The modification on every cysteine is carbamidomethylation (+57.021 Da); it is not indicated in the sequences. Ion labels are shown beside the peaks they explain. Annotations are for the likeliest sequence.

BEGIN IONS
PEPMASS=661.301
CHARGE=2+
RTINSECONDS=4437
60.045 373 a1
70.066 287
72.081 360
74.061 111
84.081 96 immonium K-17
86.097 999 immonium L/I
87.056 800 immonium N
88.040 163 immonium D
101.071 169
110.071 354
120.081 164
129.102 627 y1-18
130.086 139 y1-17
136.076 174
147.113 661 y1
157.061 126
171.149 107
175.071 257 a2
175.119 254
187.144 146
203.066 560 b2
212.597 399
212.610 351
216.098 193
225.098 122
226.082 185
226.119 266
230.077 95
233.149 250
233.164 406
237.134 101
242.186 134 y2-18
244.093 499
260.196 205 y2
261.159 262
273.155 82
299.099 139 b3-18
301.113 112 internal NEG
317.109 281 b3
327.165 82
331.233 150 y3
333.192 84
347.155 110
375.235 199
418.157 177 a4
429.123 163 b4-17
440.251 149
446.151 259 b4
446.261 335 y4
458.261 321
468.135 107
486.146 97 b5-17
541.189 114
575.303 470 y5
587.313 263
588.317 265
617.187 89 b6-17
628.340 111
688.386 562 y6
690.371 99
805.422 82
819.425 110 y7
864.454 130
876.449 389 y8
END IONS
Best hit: SDNEGMLEDALK
Est. probability: 99%
Modified residues: none | Elemental formula: C53H88N14O23S | Theoretical neutral mass: 1320.5867 Da | Share of listed intensity explained: 52% | Neutral mass: 1320.587 Da | Order not shown by the fragments: S1-D2

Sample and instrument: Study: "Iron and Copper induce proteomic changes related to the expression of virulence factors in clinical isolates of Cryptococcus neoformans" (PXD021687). Organism(s): Cryptococcus neoformans VNI. Cells were broken by bead beating in lysis buffer and the cytoplasmic extract was cleaned on a concentrator gel. Proteins were reduced, alkylated and digested in-gel with trypsin. Label-free nanoLC-MS/MS was run on an EASY-nLC1000 with a Q Exactive HF. Sample details: strain: clinical isolate 2807 (VNI); material: cytoplasmic protein extract of yeast cells; medium: minimal medium. Digestion was done with trypsin. Mass spectrometer used: Q Exactive HF.